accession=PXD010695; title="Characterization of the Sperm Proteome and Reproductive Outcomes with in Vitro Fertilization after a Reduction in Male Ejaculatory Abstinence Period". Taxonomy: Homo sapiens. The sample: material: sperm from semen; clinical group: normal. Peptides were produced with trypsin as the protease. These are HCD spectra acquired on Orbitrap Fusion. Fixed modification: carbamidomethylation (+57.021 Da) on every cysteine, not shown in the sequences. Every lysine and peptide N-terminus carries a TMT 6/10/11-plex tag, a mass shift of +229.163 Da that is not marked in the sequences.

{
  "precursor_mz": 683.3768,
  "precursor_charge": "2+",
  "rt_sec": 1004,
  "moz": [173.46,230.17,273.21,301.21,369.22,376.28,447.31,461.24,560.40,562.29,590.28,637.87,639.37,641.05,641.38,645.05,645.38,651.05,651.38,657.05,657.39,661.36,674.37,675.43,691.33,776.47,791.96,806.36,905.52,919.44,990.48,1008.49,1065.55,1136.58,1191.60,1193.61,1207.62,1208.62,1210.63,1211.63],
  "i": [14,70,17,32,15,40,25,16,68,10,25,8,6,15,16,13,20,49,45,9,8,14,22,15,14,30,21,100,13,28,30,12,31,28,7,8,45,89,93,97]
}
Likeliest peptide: ACETDLAK
Est. probability: 0.99
Alternatives: -
Mods: only the fixed ones | Error: +1.1 ppm | Explained intensity: 48% | Bonds covered: 7 of 7 | From protein: Dynein axonemal heavy chain 17 (DNAH17, Q9UFH2) | Position in protein: 3121-3128 | Precursor neutral mass: 1364.739 Da
Annotation: intact tag at 230.17; a1 at 273.21; b1 at 301.21; y1 at 376.28; y2 at 447.31; b2 at 461.24; y3 at 560.40; a3 at 562.29; b3 at 590.28; prec-H2O++ at 674.37; y4 at 675.43; b4 at 691.33; y5 at 776.47; b5 at 806.36; y6 at 905.52; b6 at 919.44; b7 at 990.48; y7 at 1065.55